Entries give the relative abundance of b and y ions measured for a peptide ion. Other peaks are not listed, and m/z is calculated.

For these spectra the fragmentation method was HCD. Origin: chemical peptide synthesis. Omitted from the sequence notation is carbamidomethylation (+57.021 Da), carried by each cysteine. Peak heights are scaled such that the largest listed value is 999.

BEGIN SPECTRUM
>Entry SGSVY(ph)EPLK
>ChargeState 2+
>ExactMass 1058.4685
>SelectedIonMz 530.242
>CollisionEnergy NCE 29
{145.0608, 190} b(2)+
{147.1128, 150} y(1)+
{232.0928, 160} b(3)+
{260.1969, 10} y(2)+
{357.2496, 230} y(3)+
{414.6988, 140} y(6)++
{458.2148, 150} y(7)++
{486.2922, 80} y(4)+
{486.7255, 30} y(8)++
{729.3219, 999} y(5)+
{828.3903, 370} y(6)+
{915.4223, 270} y(7)+
{972.4438, 80} y(8)+
END SPECTRUM

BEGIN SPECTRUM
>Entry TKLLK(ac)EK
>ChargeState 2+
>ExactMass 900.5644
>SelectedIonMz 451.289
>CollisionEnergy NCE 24
{147.1128, 140} y(1)+
{230.1499, 340} b(2)+
{276.1554, 40} y(2)+
{343.2340, 100} b(3)+
{400.7657, 180} y(6)++
{446.2609, 150} y(3)+
{456.3181, 40} b(4)+
{559.3450, 300} y(4)+
{672.4291, 999} y(5)+
{755.4662, 50} b(6)+
END SPECTRUM

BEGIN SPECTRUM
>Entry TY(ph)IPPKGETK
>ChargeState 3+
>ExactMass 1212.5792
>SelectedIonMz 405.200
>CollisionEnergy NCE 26
{147.1128, 130} y(1)+
{248.1605, 220} y(2)+
{330.1898, 100} y(6)++
{345.0846, 559} b(2)+
{378.7162, 999} y(7)++
{434.2245, 350} y(4)+
{435.2582, 120} y(8)++
{458.1687, 500} b(3)+
{483.7202, 50} b(8)++
{534.2441, 10} b(9)++
{555.2214, 110} b(4)+
{556.7730, 80} y(9)++
{562.3195, 160} y(5)+
{652.2742, 40} b(5)+
{659.3723, 280} y(6)+
{756.4250, 260} y(7)+
END SPECTRUM

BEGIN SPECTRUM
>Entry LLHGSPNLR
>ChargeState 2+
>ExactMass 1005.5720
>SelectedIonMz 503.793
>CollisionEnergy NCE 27
{175.1190, 10} y(1)+
{227.1754, 20} b(2)+
{364.2343, 110} b(3)+
{390.7092, 999} y(7)++
{421.2558, 10} b(4)+
{447.2512, 90} y(8)++
{499.2987, 40} y(4)+
{508.2878, 10} b(5)+
{586.3307, 40} y(5)+
{643.3522, 250} y(6)+
{780.4111, 90} y(7)+
END SPECTRUM

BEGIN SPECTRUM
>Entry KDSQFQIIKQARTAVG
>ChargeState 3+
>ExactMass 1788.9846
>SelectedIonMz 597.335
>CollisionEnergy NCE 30
{175.1077, 137} y(2)+
{244.1292, 110} b(2)+
{303.6477, 41} b(5)++
{367.6770, 137} b(6)++
{415.7458, 205} y(8)++
{424.2191, 41} b(7)++
{459.2198, 82} b(4)+
{472.2878, 68} y(9)++
{503.2936, 82} y(5)+
{574.3307, 301} y(6)+
{592.8591, 68} y(11)++
{606.2882, 164} b(5)+
{666.3933, 82} y(12)++
{702.3893, 780} y(7)+
{722.4070, 41} b(12)++
{730.4226, 82} y(13)++
{734.3468, 274} b(6)+
{773.9387, 493} y(14)++
{808.4493, 96} b(14)++
{830.4843, 725} y(8)+
{831.4521, 999} y(15)++
{847.4308, 370} b(7)+
{943.5684, 328} y(9)+
{960.5149, 137} b(8)+
{1056.6523, 96} y(10)+
{1184.7109, 68} y(11)+
END SPECTRUM

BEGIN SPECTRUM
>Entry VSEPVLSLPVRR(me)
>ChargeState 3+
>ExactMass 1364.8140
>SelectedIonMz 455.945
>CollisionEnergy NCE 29
{187.1077, 60} b(2)+
{189.1346, 110} y(1)+
{271.1821, 20} y(4)++
{371.2401, 90} y(6)++
{427.7822, 190} y(7)++
{477.3164, 100} y(8)++
{525.8428, 999} y(9)++
{541.3569, 50} y(4)+
{590.3641, 230} y(10)++
{633.8801, 689} y(11)++
{741.4730, 20} y(6)+
END SPECTRUM

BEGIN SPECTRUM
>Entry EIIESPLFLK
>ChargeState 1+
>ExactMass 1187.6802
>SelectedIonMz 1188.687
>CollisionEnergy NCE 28
{147.1128, 20} y(1)+
{243.1339, 110} b(2)+
{260.1969, 30} y(2)+
{356.2180, 50} b(3)+
{407.2653, 150} y(3)+
{485.2606, 80} b(4)+
{572.2926, 160} b(5)+
{617.4021, 999} y(5)+
{669.3454, 130} b(6)+
{704.4341, 490} y(6)+
{782.4294, 160} b(7)+
{833.4767, 170} y(7)+
{929.4979, 320} b(8)+
{946.5608, 130} y(8)+
{1042.5819, 180} b(9)+
{1059.6449, 30} y(9)+
END SPECTRUM

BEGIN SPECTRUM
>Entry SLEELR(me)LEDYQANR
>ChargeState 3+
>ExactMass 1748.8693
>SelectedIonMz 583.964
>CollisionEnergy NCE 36
{175.1190, 70} y(1)+
{201.1234, 170} b(2)+
{289.1619, 20} y(2)+
{330.1660, 20} b(3)+
{360.1990, 70} y(3)+
{488.2576, 60} y(4)+
{589.7993, 30} y(9)++
{646.3413, 280} y(10)++
{651.3209, 280} y(5)+
{710.8626, 280} y(11)++
{775.3839, 999} y(12)++
{831.9259, 30} y(13)++
{895.3904, 60} y(7)+
{1008.4745, 100} y(8)+
{1099.5630, 20} b(9)+
END SPECTRUM

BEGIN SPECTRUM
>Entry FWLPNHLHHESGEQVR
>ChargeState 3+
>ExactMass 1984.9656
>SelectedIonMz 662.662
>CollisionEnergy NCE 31
{175.1190, 40} y(1)+
{334.1550, 539} b(2)+
{402.2459, 20} y(3)+
{447.2391, 30} b(3)+
{471.2254, 70} y(8)++
{539.7549, 40} y(9)++
{588.3100, 20} y(5)+
{596.2969, 20} y(10)++
{664.8264, 110} y(11)++
{675.3420, 100} y(6)+
{721.8478, 70} y(12)++
{770.3742, 999} y(13)++
{804.3846, 100} y(7)+
{826.9162, 380} y(14)++
{919.9559, 40} y(15)++
{941.4435, 110} y(8)+
{1078.5024, 160} y(9)+
{1191.5865, 30} y(10)+
END SPECTRUM

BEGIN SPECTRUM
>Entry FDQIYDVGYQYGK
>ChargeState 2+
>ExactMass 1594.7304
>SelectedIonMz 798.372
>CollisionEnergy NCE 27
{147.1128, 30} y(1)+
{204.1343, 110} y(2)+
{263.1026, 170} b(2)+
{367.1976, 160} y(3)+
{391.1612, 699} b(3)+
{495.2562, 100} y(4)+
{504.2453, 150} b(4)+
{658.3195, 230} y(5)+
{667.3086, 40} b(5)+
{715.3409, 440} y(6)+
{782.3356, 30} b(6)+
{814.4094, 250} y(7)+
{881.4039, 20} b(7)+
{929.4363, 400} y(8)+
{1092.4996, 999} y(9)+
{1205.5837, 220} y(10)+
{1333.6423, 20} y(11)+
{1448.6692, 30} y(12)+
END SPECTRUM

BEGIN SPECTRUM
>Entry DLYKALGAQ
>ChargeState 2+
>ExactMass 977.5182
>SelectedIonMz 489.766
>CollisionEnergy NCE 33
{147.0764, 978} y(1)+
{218.1135, 104} y(2)+
{229.1183, 999} b(2)+
{275.1350, 104} y(3)+
{381.2133, 62} b(7)++
{388.2191, 83} y(4)+
{392.1816, 229} b(3)+
{459.2562, 83} y(5)+
{520.2766, 83} b(4)+
{587.3511, 312} y(6)+
{591.3137, 333} b(5)+
{704.3978, 187} b(6)+
{750.4145, 624} y(7)+
{761.4192, 583} b(7)+
{832.4564, 562} b(8)+
END SPECTRUM

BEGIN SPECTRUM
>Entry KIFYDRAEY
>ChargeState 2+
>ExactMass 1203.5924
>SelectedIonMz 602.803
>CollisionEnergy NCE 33
{182.0812, 33} y(1)+
{242.1863, 88} b(2)+
{389.2547, 22} b(3)+
{512.2665, 22} b(8)++
{538.2620, 154} y(4)+
{653.2889, 121} y(5)+
{816.3522, 241} y(6)+
{963.4207, 999} y(7)+
{1076.5048, 318} y(8)+
END SPECTRUM

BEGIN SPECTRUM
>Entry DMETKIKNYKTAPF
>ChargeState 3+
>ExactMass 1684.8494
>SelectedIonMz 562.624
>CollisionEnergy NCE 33
{166.0863, 480} y(1)+
{247.0747, 170} b(2)+
{263.1390, 999} y(2)+
{334.1761, 80} y(3)+
{376.1173, 50} b(3)+
{477.1650, 30} b(4)+
{484.7636, 40} y(8)++
{541.3057, 30} y(9)++
{563.3188, 210} y(5)+
{605.3531, 50} y(10)++
{626.3237, 20} b(10)++
{655.8770, 140} y(11)++
{676.8476, 20} b(11)++
{712.3661, 90} b(12)++
{718.3440, 40} b(6)+
{720.3983, 220} y(12)++
{726.3821, 40} y(6)+
{760.8925, 10} b(13)++
{785.9185, 20} y(13)++
{840.4250, 30} y(7)+
{968.5200, 40} y(8)+
{1081.6040, 20} y(9)+
END SPECTRUM

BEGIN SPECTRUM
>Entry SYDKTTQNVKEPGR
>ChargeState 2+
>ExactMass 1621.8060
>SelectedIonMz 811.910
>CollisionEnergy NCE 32
{175.1190, 90} y(1)+
{251.1026, 90} b(2)+
{329.1932, 999} y(3)+
{366.1296, 120} b(3)+
{458.2358, 230} y(4)+
{494.2245, 60} b(4)+
{565.3016, 100} y(10)++
{586.3307, 250} y(5)+
{595.2722, 160} b(5)+
{629.3491, 380} y(11)++
{685.3992, 120} y(6)+
{686.8626, 170} y(12)++
{696.3199, 60} b(6)+
{799.4421, 310} y(7)+
{927.5007, 250} y(8)+
{1028.5483, 430} y(9)+
{1037.4899, 80} b(9)+
{1129.5961, 649} y(10)+
{1165.5848, 60} b(10)+
{1257.6909, 60} y(11)+
{1294.6273, 180} b(11)+
{1372.7179, 80} y(12)+
END SPECTRUM